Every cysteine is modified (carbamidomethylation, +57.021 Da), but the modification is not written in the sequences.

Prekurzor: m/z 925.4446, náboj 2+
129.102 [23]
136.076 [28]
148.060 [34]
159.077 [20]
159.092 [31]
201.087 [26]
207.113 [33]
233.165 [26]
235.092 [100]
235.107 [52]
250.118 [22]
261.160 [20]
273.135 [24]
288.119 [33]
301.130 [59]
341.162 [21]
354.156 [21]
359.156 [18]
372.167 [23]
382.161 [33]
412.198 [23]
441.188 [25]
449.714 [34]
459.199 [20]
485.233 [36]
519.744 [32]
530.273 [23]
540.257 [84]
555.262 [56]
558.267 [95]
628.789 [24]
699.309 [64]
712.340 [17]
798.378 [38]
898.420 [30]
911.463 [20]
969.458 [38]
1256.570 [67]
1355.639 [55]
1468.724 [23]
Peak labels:
ion	m/z
y1+ +E	148.060
y2+ +S	235.092
y3+ +F	382.161
b2+ +HY	301.130
b3+ +A	372.167
b4+ +S	459.199
b5+ +V	558.267
b7+ +PG	712.340
b8+ +W	898.420
b8++	449.714
b9+ +A	969.458
b9++	485.233
b12+ +SAE	1256.570
b12++	628.789
b13+ +V	1355.639
b14+ +I	1468.724
b3-H2O+	354.156
b4-H2O+	441.188
b5-H2O+	540.257
b10-H2O++	519.744
b11-H2O++	555.262
a2+	273.135
a5+	530.273
int(AS)	159.077
int(AE)	201.087
int(YA-CO)	207.113
int(IF-CO)	233.165
int(YA)	235.107
int(IF)	261.160
int(SAE)	288.119
int(PGW)	341.162
int(ASAE)	359.156
int(PGWA)	412.198
Imm-Y	136.076
Imm-W	159.092
Possible peptides:
- HYASVPGWASAEVIFSE (0.99)
Chemical formula: C86H120N20O26
Calculated monoisotopic mass: 1848.8683 Da
Precursor error: +3.4 ppm
Backbone bonds with an ion: 12 of 16
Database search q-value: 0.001
From protein: Extracellular solute-binding protein family 1 (Cthe_1020, A3DE73)
Precursor neutral mass: 1848.875 Da
Specificity: one end was not made by the enzyme
Order not fixed by the main ion series: H1-Y2, P6-G7, S10-E12

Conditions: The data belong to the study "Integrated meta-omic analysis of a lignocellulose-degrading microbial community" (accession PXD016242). Conditions of this sample: organism: SEM1b microbial consortium (Ruminiclostridium thermocellum, Coprothermobacter proteolyticus, Methanothermobacter thermautotrophicus and others); material: cells from culture; medium: spruce cellulose medium; time: 23 h. Cleavage enzyme: trypsin. The spectra come from Q Exactive, and fragmentation was by HCD.